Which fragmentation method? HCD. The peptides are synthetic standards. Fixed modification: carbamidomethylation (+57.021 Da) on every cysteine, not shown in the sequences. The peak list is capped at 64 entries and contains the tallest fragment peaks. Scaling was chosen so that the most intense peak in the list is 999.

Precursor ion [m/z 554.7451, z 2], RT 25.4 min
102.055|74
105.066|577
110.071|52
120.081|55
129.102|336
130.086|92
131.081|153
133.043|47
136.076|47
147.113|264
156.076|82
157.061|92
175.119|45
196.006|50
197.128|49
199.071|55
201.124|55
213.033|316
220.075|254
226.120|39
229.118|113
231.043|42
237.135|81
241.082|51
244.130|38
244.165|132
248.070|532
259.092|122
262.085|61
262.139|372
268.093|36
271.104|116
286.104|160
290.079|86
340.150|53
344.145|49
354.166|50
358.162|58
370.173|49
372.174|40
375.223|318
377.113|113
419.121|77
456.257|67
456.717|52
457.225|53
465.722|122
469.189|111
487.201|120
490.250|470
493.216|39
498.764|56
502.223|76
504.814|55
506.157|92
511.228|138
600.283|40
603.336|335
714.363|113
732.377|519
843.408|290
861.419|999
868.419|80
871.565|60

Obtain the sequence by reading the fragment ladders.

The precursor ion at m/z 554.7451 carries charge 2+, so its neutral mass is 1107.476 Da.

Start at 19.018 (water plus a proton) and follow the y series from the C-terminus:
y1 147.113: +128.095 = K
y2 262.139: +115.026 = D
y3 375.223: +113.084 = L/I
y4 490.250: +115.027 = D
y5 603.336: +113.086 = L/I
y6 732.377: +129.041 = E
y7 861.419: +129.042 = E
Last y ion to whole peptide (MH+): 247.06 = a gap that may be C(+57.02) + S (this step gives no order)

b series, read from the N-terminus, beginning at a proton (1.007):
b2 248.070: +247.063 = a gap that may be C(+57.02) + S (this step gives no order)
b3 377.113: +129.043 = E
b4 506.157: +129.044 = E

Reading, N- to C-terminus: (247.063 Da)EELDLDK (unresolved stretches are given as masses). Read L as L or I.

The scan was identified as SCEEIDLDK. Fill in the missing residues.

Gap 247.063 -> SC(cam) (247.063)
Total: 1107.475 Da calculated, 1107.476 Da from the precursor.

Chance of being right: 0.99
Fragment annotation:
y1 147.11
y2 262.14
y3 375.22
y4 490.25
y5 603.34
y6 732.38
y7 861.42
y8++ 511.23
b2 248.07
b3 377.11
b4 506.16
y1-H2O 129.10
y1-NH3 130.09
y2-H2O 244.13
y6-H2O 714.36
y7-H2O 843.41
y8-H2O++ 502.22
a2 220.08
int. ID-CO 201.12
int. ID 229.12
int. EE-H2O 241.08
int. EE 259.09
int. CE-CO 262.09
int. CE 290.08
int. EID-H2O 340.15
int. DLD 344.15
int. EEI-H2O 354.17
int. EID 358.16
int. EEI 372.17
int. CEE 419.12
int. EEID 487.20
immonium E 102.06
immonium C(cam) 133.04